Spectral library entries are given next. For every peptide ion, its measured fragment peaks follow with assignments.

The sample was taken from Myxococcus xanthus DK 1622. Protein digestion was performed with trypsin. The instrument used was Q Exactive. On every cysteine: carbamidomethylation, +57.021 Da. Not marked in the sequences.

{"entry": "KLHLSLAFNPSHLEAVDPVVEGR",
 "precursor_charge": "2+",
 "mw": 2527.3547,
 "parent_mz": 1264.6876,
 "mz_values": [175.12, 232.14, 251.15, 288.20, 361.18, 361.23, 364.23, 379.24, 392.23, 417.25, 460.25, 474.32, 492.33, 522.31, 561.35, 579.36, 656.37, 674.44, 692.44, 735.50, 763.48, 771.40, 772.41, 783.42, 849.42, 870.47, 910.55, 941.50, 1007.57, 1018.25, 1024.59, 1049.50, 1070.54, 1075.58, 1144.09, 1183.64, 1201.13, 1220.67, 1246.68, 1247.67, 1255.69, 1256.18, 1257.15, 1320.69, 1345.74, 1346.74, 1407.73, 1458.82, 1504.78, 1587.88, 1618.82, 1658.88, 1659.90, 1733.36, 1757.97, 1765.89, 1836.92, 1854.98, 1873.00, 1950.00, 2037.05, 2038.03, 2150.11, 2298.23],
 "intensity_values": [5, 11, 6, 2, 5, 2, 1, 4, 3, 4, 4, 1, 7, 1, 1, 4, 100, 3, 8, 2, 10, 7, 1, 1, 1, 3, 10, 6, 2, 1, 20, 1, 5, 2, 9, 5, 2, 1, 1, 3, 5, 11, 4, 3, 1, 1, 2, 3, 27, 4, 9, 1, 2, 1, 4, 10, 9, 3, 34, 4, 8, 7, 2, 2],
 "annotation": ["y1", "y2", "int(LH)", "", "y3", "b3-H2O", "int(LHL)", "b3", "", "", "y4", "b4-H2O", "b4", "", "b5-H2O", "b5", "y6", "b6-H2O", "b6", "", "b7", "y7", "", "", "", "y8", "b8", "y9", "b9-NH3", "", "b9", "", "y10", "y20(2+)", "y21(2+)", "y11", "", "", "", "", "precursor-H2O(2+)", "precursor-NH3(2+)", "", "y12", "b12", "b12 M+1", "y13", "b13", "y14", "b14", "y15", "b15", "", "", "b16", "y16", "y17", "b17-H2O", "b17", "y18", "y19", "", "y20", ""]}
Probability correct: 0.99

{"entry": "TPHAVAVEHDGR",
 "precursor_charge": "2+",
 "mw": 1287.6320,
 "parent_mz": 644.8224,
 "mz_values": [97.22, 110.07, 129.10, 137.08, 174.28, 175.12, 181.11, 209.10, 232.14, 308.17, 545.77, 756.36, 783.38, 882.44, 953.47],
 "intensity_values": [16, 70, 18, 14, 15, 14, 18, 73, 69, 17, 100, 24, 53, 66, 55],
 "annotation": ["", "immonium H", "", "", "", "y1", "int(HA-CO)", "int(HA)", "y2", "a3", "y10(2+)", "", "y7", "y8", "y9"]}
Probability correct: 0.99

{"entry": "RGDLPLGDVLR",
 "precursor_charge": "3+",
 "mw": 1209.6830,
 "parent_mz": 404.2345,
 "mz_values": [84.05, 84.08, 86.10, 90.06, 101.07, 120.08, 129.10, 130.09, 131.08, 136.08, 147.11, 157.13, 158.09, 175.12, 183.15, 200.14, 207.11, 216.10, 227.36, 258.14, 270.15, 271.18, 272.12, 288.20, 325.67, 329.16, 374.08, 377.67, 387.27, 414.25, 442.24, 447.26, 502.15, 502.30, 553.27, 559.32, 624.37, 650.32, 652.38, 672.40, 769.45, 824.42],
 "intensity_values": [3, 6, 24, 3, 1, 6, 8, 2, 1, 5, 2, 2, 3, 17, 5, 1, 1, 1, 1, 1, 6, 5, 5, 9, 4, 44, 1, 1, 22, 3, 100, 1, 1, 5, 1, 53, 1, 1, 1, 15, 1, 2],
 "annotation": ["", "", "immonium L/I", "", "", "", "", "", "", "", "", "", "y1-NH3", "y1", "", "", "", "", "", "", "b5(2+)", "y2-NH3", "int(GDV)", "y2", "", "b3", "", "", "y3", "a4", "b4", "", "", "y4", "", "y5", "", "", "b6", "y6", "", ""]}
Probability correct: 0.99

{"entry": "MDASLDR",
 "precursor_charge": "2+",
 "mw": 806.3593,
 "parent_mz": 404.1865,
 "mz_values": [61.01, 66.68, 66.68, 70.07, 72.08, 74.06, 84.08, 86.10, 101.11, 104.05, 104.06, 110.07, 112.09, 113.07, 116.07, 120.08, 129.10, 130.09, 136.08, 136.09, 147.11, 158.09, 164.08, 166.06, 171.11, 173.13, 174.06, 175.12, 181.11, 192.08, 192.10, 195.09, 201.07, 207.11, 209.10, 219.08, 226.16, 244.14, 244.17, 247.07, 258.64, 266.13, 273.12, 284.20, 286.64, 287.15, 315.20, 355.23, 368.23, 379.21, 386.23, 457.25, 464.30, 490.26, 492.29, 528.29, 535.34, 544.32, 561.30, 563.33, 573.29, 598.39, 658.31, 676.33],
 "intensity_values": [12, 4, 21, 86, 13, 7, 34, 31, 3, 100, 3, 40, 3, 11, 3, 11, 34, 8, 41, 12, 23, 6, 6, 17, 3, 3, 12, 39, 25, 33, 5, 8, 12, 16, 67, 18, 18, 3, 89, 23, 3, 11, 7, 13, 3, 8, 10, 3, 29, 15, 15, 3, 5, 15, 19, 6, 3, 6, 42, 14, 12, 24, 3, 44],
 "annotation": ["", "", "", "", "", "", "", "immonium L/I", "", "immonium M", "", "", "immonium R-NH3", "", "", "", "", "", "", "", "", "y1-NH3", "", "", "", "", "", "y1", "", "", "", "", "", "", "", "a2", "", "", "", "b2", "", "", "y2-NH3", "", "", "", "", "", "", "", "", "", "", "y4", "", "", "", "", "y5", "", "", "", "y6-H2O", "y6"]}
Probability correct: 0.99

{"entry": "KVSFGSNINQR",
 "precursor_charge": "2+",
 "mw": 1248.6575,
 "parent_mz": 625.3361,
 "mz_values": [101.07, 101.11, 112.09, 120.08, 129.10, 130.05, 136.08, 147.08, 158.09, 171.11, 175.12, 183.15, 200.18, 207.11, 210.16, 211.14, 228.17, 231.15, 235.11, 303.18, 315.20, 400.20, 417.22, 425.18, 425.68, 434.28, 462.28, 530.31, 588.77, 616.34, 616.82, 644.35, 731.38, 771.39, 788.40, 935.47, 1004.49, 1005.48, 1022.50, 1074.45, 1121.57, 1131.57],
 "intensity_values": [2, 10, 1, 4, 100, 3, 2, 2, 1, 4, 11, 13, 3, 5, 6, 5, 10, 2, 1, 2, 3, 2, 4, 2, 2, 2, 1, 2, 2, 2, 5, 3, 6, 1, 19, 13, 4, 3, 68, 1, 17, 2],
 "annotation": ["immonium Q", "a1", "immonium R-NH3", "immonium F", "", "", "", "", "y1-NH3", "", "y1", "", "a2", "int(SF-CO)", "b2-H2O", "b2-NH3", "b2", "", "int(SF)", "y2", "b3", "y3-NH3", "y3", "", "", "a4", "b4", "y4", "", "", "precursor-NH3(2+)", "y5", "y6", "", "y7", "y8", "y9-H2O", "y9-NH3", "y9", "", "y10", ""]}
Probability correct: 0.99

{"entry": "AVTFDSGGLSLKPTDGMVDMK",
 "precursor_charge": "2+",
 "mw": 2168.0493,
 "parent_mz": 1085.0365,
 "mz_values": [171.11, 175.12, 221.13, 228.13, 242.15, 254.15, 260.14, 272.16, 278.15, 299.17, 315.13, 364.15, 393.18, 401.22, 414.20, 417.24, 428.21, 442.23, 492.25, 660.29, 680.31, 716.29, 717.31, 735.33, 795.33, 818.40, 830.43, 844.39, 878.43, 917.43, 935.45, 945.46, 946.47, 975.43, 993.44, 995.45, 999.98, 1030.52, 1058.56, 1076.02, 1121.53, 1171.64, 1176.63, 1234.62, 1235.61, 1271.66, 1319.64, 1321.66, 1428.77, 1429.77, 1472.67, 1489.76, 1491.77, 1499.81, 1500.81, 1540.75, 1548.77, 1611.83, 1628.86, 1635.80, 1642.78, 1750.84, 1755.85, 1891.92],
 "intensity_values": [24, 8, 10, 27, 5, 19, 5, 33, 87, 12, 19, 25, 41, 9, 5, 9, 15, 10, 13, 9, 69, 21, 11, 14, 29, 14, 17, 10, 11, 17, 9, 12, 14, 15, 100, 11, 15, 5, 13, 10, 29, 13, 5, 9, 9, 5, 5, 20, 10, 18, 15, 25, 16, 5, 15, 5, 5, 9, 9, 12, 16, 11, 8, 15],
 "annotation": ["b2", "", "", "int(GGL)", "", "b3-H2O", "y2-H2O", "b3", "y2", "", "", "int(TFD)", "y3", "b4-H2O", "", "", "", "int(KPTD)", "y4", "b7-H2O", "y6", "", "b8-H2O", "b8", "y7", "y16(2+)", "", "", "", "b10-H2O", "b10", "", "b19(2+)", "y9-H2O", "y9", "", "y19(2+)", "b11-H2O", "", "precursor-H2O(2+)", "y10", "", "b12", "y11", "", "", "", "y12", "", "", "", "b15", "y14", "", "", "", "y15", "", "", "y16", "", "y17", "", "b19"]}
Probability correct: 0.99